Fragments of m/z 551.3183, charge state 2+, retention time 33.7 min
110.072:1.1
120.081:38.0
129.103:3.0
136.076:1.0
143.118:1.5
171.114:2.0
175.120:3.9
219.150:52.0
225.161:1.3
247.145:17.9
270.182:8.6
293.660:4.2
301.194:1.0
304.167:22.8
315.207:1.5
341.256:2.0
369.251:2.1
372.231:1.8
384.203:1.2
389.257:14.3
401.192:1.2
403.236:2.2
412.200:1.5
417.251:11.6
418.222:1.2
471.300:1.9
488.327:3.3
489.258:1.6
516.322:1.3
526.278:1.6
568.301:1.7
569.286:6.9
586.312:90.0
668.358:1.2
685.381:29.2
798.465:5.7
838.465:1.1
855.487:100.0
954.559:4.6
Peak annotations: 175.120 = y1, 418.222 = y3, 489.258 = y4, 586.312 = y5, 293.660 = y5²⁺, 685.381 = y6, 798.465 = y7, 855.487 = y8, 954.559 = y9, 247.145 = b2, 304.167 = b3, 417.251 = b4, 516.322 = b5, 401.192 = y3-NH3, 569.286 = y5-NH3, 668.358 = y6-NH3, 838.465 = y8-NH3, 219.150 = a2, 389.257 = a4, 488.327 = a5, 143.118 = int. GL-CO, 171.114 = int. GL, 270.182 = int. VGL, 369.251 = int. VGLV, 412.200 = int. PAGW, 120.081 = Imm-F
Suggested sequence: FVGLVPAGWR
Confidence: almost certain, 99%
Modifications: none
Elemental formula: C54H80N14O11
Theoretical neutral mass: 1100.6131 Da
Matched intensity: 95%
Bond coverage: 8 of 9
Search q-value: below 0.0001
Source protein: Oxidoreductase, FAD/iron-sulfur cluster-binding domain protein (DVU_3071, Q726N5)
Stretches of unproven order: G8-W9

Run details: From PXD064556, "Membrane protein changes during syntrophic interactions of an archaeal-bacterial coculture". The study's record names Nitratidesulfovibrio vulgaris str. Hildenborough and Methanococcus maripaludis S2. Sample conditions: material: whole cells; medium: CCMA medium, anaerobic, 37 °C; time: stationary phase. Protein cleavage by trypsin. Acquired on Orbitrap Exploris 480 with HCD.